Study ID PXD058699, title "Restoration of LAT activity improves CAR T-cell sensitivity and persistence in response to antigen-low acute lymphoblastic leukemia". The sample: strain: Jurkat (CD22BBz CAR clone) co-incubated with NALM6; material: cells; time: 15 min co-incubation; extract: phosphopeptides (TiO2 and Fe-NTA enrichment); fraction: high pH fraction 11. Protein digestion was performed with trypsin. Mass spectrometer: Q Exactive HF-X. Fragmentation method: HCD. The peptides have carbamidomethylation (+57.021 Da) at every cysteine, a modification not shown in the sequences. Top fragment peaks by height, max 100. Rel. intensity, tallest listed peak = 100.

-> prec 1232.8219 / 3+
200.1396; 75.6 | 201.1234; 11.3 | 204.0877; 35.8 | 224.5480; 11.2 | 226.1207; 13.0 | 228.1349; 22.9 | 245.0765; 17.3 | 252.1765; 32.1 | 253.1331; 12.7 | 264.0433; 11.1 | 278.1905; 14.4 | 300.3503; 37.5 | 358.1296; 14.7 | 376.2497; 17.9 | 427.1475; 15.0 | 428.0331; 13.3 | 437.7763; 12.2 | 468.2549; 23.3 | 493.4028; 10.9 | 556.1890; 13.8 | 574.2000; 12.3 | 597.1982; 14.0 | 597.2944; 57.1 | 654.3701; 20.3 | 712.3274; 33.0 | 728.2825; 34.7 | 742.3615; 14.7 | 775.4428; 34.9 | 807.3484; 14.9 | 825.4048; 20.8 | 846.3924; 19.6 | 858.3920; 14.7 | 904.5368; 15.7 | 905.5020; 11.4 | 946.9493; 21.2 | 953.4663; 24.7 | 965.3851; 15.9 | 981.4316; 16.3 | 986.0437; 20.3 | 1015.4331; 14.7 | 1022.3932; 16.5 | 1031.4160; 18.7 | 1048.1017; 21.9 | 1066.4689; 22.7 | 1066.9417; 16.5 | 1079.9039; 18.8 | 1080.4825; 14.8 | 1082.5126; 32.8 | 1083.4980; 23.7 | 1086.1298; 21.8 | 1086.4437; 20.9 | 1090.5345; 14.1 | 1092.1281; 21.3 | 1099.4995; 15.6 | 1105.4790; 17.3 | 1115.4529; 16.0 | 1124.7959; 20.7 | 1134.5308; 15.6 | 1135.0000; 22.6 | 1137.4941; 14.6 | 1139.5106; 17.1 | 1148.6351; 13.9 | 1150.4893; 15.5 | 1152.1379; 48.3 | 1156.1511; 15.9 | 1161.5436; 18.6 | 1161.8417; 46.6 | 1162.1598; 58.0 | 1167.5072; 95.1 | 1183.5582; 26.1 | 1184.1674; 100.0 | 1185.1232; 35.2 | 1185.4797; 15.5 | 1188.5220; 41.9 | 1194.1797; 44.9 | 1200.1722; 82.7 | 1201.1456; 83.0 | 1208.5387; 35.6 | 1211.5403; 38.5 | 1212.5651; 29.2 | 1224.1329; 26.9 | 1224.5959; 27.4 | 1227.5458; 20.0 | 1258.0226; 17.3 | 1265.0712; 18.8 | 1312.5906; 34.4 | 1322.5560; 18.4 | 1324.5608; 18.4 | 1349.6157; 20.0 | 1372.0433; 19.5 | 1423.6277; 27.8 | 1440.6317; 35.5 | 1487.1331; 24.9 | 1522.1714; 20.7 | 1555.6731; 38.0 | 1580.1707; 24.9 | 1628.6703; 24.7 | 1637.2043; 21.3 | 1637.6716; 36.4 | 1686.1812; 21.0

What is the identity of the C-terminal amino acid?
That is arginine (R).

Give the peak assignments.
200.1396 a(2), 228.1349 b(2), 252.1765 y(2), 468.2549 y(4), 597.2944 y(5), 712.3274 y(6), 825.4048 y(7), 953.4663 y(8), 1022.3932 b(17)-98(2+), 1066.4689 y(18)-98(2+), 1079.9039 b(18)-98(2+), 1082.5126 y(9), 1115.4529 y(18)(2+), 1135.0000 y(19)-98(2+), 1200.1722 prec-98(3+), 1208.5387 y(20)-98(2+), 1211.5403 y(10), 1265.0712 y(21)-98(2+), 1312.5906 y(11), 1322.5560 y(22)-98(2+), 1423.6277 y(12)-17, 1440.6317 y(12), 1555.6731 y(13), 1628.6703 y(27)-98(2+), 1686.1812 y(28)-98(2+)

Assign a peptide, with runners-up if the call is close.
NIDDAS[+79.9663]QMDLFHR[+6.0201]DS[+79.9663]DDDQTEEQLDESEAR[+6.0201] - 99%

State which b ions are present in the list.
b2.